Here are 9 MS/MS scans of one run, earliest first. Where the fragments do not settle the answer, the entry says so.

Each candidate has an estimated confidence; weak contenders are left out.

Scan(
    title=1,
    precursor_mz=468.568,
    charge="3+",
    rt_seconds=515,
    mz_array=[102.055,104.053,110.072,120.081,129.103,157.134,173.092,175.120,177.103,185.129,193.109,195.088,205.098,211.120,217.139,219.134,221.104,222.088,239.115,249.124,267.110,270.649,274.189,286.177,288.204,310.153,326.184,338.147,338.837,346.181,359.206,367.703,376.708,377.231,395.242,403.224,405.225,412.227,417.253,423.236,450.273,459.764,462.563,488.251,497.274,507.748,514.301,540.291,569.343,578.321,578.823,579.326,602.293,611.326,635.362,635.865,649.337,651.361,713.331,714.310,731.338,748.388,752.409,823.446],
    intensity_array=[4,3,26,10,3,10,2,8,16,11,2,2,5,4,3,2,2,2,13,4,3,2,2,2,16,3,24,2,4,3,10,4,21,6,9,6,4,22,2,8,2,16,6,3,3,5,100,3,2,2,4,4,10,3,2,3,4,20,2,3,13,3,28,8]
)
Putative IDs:
1. EFIHEHAHEVR (0.99)
Fragment annotation:
a1 102.055
immonium H 110.072
immonium F 120.081
y1 175.120
a2 249.124
y4(2+) 270.649
y2 274.189
y8(3+) 338.837
prec-18(3+) 462.563
y8(2+) 507.748
y4 540.291
y5 611.326
y6 748.388
Likely co-fragmented peptide: LATHPELR, charge 2, m/z 468.77; its peaks: b2 185.129, b3 286.177, y2 288.204, b4 423.236, y4 514.301, b6 649.337, y5 651.361, y6 752.409, y7 823.446

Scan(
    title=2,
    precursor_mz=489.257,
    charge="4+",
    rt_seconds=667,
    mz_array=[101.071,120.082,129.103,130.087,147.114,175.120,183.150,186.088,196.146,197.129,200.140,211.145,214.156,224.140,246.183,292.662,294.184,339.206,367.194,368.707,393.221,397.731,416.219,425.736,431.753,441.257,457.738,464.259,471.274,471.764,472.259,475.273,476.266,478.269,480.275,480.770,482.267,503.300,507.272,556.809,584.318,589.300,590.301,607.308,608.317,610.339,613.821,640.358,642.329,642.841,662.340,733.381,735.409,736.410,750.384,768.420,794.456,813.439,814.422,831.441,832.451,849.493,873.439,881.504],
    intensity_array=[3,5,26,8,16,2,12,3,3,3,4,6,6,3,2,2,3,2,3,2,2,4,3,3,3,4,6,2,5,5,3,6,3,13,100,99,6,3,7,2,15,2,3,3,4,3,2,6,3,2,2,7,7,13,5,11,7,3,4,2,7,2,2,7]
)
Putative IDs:
1. TKGEPGTGNVVEAVRHM[+15.9949]R (0.90)
Fragment annotation:
y1 175.120
y6(2+) 393.221
b4 416.219
y7-64(2+) 425.736
y7(2+) 457.738
y8-64(2+) 475.273
y8(2+) 507.272
y9(2+) 556.809
y11-64(2+) 610.339
y10(2+) 613.821
y11(2+) 642.329

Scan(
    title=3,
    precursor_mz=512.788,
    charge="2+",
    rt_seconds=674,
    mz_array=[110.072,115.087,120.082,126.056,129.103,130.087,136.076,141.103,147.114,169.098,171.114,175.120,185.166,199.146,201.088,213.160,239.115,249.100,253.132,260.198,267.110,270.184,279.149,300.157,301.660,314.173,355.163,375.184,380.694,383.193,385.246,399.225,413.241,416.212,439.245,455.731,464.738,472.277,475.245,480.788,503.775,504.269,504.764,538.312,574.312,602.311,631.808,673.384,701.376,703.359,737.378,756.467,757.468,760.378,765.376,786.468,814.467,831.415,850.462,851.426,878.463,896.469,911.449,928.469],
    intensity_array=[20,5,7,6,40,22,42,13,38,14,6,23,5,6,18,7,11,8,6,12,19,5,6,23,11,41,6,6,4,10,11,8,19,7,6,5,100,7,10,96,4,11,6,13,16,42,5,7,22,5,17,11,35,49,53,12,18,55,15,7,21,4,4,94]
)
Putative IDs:
1. RAM[+15.9949]LNYLK (0.95)
Fragment annotation:
y1-18 129.103
y1-17 130.087
immonium Y 136.076
y1 147.114
y2 260.198
b5(2+) 301.660
b3 375.184
b6(2+) 383.193
prec-64(2+) 480.788
b5-64 538.312
b5 602.311
b6-64 701.376
a6 737.378
b6 765.376
b7-64 814.467
a7 850.462
b7 878.463

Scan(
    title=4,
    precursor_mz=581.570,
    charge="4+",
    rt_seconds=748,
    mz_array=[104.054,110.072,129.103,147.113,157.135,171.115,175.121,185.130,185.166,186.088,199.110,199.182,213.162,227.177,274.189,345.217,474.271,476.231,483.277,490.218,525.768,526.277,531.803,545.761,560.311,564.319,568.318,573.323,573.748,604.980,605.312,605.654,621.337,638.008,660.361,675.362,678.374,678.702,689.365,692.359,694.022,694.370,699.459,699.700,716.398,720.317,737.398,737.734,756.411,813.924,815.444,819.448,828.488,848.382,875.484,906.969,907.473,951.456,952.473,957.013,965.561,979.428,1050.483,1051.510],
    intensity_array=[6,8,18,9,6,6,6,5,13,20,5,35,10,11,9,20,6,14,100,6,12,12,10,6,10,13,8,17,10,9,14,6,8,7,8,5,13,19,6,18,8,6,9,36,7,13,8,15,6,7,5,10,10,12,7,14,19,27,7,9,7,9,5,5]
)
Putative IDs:
1. LLGQVSVDKPSSDRPPKAPGM[+15.9949]K (0.90)
Fragment annotation:
immonium M 104.054
y1-18 129.103
y1 147.113
a2 199.182
b2 227.177
y17(3+) 604.980
y17(3+) isotope 605.312
y18(3+) 638.008
y13-64(2+) 660.361
y13(2+) 692.359
y20(3+) 699.700
y21(3+) 737.398
y21(3+) isotope 737.734
y14(2+) 756.411
y15(2+) 813.924
y17(2+) 906.969
y17(2+) isotope 907.473

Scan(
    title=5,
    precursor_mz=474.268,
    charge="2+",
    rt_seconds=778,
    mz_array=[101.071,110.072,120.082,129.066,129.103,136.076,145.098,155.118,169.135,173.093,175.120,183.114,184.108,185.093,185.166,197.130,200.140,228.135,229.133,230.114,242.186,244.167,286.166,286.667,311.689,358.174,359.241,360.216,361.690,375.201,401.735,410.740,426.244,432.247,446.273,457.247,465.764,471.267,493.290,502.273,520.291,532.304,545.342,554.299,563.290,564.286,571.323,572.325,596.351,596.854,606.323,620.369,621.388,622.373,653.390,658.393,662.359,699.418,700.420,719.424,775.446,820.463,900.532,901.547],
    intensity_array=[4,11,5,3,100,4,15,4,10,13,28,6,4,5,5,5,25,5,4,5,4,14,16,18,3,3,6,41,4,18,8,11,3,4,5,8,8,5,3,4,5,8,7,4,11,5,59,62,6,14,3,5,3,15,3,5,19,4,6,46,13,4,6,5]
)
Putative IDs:
1. TAIVMSTPK (0.90)
Fragment annotation:
y1-18 129.103
a2 145.098
b2 173.093
y2 244.167
y4 432.247
y5 563.290
y6 662.359
y7 775.446

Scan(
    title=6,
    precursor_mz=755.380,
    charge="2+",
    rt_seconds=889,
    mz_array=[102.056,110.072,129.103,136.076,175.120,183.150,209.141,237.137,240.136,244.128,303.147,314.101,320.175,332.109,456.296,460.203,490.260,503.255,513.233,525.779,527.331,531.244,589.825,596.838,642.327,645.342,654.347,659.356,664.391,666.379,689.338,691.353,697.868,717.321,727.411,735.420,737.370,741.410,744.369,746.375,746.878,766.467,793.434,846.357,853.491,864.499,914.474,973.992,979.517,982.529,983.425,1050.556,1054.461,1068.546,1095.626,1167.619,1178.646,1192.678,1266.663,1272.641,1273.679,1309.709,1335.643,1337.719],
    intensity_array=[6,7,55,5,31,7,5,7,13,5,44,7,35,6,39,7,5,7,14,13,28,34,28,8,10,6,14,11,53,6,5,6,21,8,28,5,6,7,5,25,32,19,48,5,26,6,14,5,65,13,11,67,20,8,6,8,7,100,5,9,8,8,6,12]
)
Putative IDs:
1. DSEKAWEHAPAIR (0.99)
Fragment annotation:
immonium E 102.056
immonium H 110.072
y1 175.120
int APA 240.136
b3-18 314.101
b3 332.109
y4 456.296
b4 460.203
y8(2+) 490.260
b5-18 513.233
y9(2+) 525.779
y5 527.331
b5 531.244
y10(2+) 589.825
y11-18(2+) 645.342
y11(2+) 654.347
y6 664.391
y12(2+) 697.868
b6 717.321
prec-18(2+) 746.375
prec-18(2+) isotope 746.878
y7 793.434
b7 846.357
y8 979.517
b8 983.425
y9 1050.556
b9 1054.461
y10 1178.646
b12 1335.643

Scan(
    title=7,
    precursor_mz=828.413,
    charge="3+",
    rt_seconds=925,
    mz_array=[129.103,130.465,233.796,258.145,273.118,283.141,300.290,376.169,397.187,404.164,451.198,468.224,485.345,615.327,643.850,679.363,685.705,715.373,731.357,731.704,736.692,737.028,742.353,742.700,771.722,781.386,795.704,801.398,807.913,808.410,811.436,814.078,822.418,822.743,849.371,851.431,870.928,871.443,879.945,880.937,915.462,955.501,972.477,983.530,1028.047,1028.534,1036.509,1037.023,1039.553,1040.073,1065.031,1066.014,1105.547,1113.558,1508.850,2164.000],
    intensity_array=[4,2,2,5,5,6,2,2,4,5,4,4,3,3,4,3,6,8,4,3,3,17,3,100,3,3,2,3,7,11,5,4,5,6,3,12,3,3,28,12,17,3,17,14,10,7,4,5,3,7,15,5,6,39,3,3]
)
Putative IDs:
1. SGIPGQNAGSGQGSGGPGFTGRAPVNR (0.90)
Fragment annotation:
b3 258.145
int PGQ 283.141
int PGQN 397.187
int PGQNA 468.224
y15(2+) 715.373
y24(3+) 742.700
y17(2+) 807.913
y17(2+) isotope 808.410
prec-18(3+) 822.418
prec-17(3+) 822.743
y18(2+) 851.431
y19-18(2+) 870.928
y19-17(2+) 871.443
y19(2+) 879.945
y20(2+) 915.462
y21(2+) 972.477
y22(2+) 1036.509
y23(2+) 1065.031
y24(2+) 1113.558

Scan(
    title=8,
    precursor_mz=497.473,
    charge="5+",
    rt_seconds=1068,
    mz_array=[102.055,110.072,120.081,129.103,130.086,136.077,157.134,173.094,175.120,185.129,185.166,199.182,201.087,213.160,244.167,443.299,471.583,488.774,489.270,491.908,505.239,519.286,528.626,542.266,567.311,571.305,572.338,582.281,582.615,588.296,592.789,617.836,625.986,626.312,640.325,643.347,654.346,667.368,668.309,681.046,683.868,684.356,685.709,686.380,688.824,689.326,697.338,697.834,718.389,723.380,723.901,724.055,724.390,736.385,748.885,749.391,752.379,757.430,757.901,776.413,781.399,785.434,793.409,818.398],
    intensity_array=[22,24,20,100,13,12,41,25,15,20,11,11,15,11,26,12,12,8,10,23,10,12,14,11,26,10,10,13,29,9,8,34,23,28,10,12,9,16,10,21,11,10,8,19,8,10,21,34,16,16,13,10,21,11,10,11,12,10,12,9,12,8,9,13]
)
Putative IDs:
1. LAEELNGKDFGGRPLTVNEAKPK (0.90)
Fragment annotation:
immonium E 102.055
immonium F 120.081
y1-18 129.103
y1-17 130.086
a2 157.134
b2 185.129
y2 244.167
y4 443.299
y5 572.338
y18(3+) 643.347
int PLTVNE 654.346
y19(3+) 681.046
y6 686.380
y20(3+) 724.055
y20(3+) isotope 724.390
y14(2+) 757.430

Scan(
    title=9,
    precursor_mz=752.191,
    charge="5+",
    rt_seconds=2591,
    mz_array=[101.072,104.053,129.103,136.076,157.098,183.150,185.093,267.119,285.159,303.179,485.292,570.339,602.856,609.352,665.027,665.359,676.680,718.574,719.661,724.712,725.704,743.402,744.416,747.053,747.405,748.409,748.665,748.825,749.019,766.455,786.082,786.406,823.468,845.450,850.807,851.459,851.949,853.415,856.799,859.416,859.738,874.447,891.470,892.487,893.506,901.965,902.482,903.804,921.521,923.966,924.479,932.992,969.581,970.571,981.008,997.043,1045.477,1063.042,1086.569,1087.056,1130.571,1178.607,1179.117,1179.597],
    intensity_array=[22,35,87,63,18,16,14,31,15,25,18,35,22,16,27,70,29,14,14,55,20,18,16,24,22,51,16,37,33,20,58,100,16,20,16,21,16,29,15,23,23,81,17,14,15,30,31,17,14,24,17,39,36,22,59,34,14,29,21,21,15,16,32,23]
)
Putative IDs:
1. GVQPLLDAVVDYMPSPLDVPAIKGVHPETGENDQR (0.60)
Fragment annotation:
immonium Q 101.072
immonium M 104.053
a2 129.103
immonium Y 136.076
b2 157.098
b3 285.159
y2 303.179
y20(3+) 724.712
y22(3+) 786.082
y16(2+) 874.447
b9 893.506
y17(2+) 923.966
y9 1045.477
y20(2+) 1086.569
y22(2+) 1178.607
y22(2+) isotope 1179.117

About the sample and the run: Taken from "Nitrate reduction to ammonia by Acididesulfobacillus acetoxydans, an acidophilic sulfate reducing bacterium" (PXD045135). Derived from Acididesulfobacillus acetoxydans. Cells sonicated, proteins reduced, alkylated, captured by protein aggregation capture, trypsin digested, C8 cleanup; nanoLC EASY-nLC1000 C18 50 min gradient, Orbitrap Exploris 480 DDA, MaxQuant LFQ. Recorded for this sample: strain: DSM 29876; material: cells; medium: anoxic basal medium with glycerol and yeast extract; time: mid-exponential phase; treatment: sulfate as electron acceptor (20 mM sulfate). Digestion was done with trypsin. These are HCD spectra acquired on Orbitrap Exploris 480.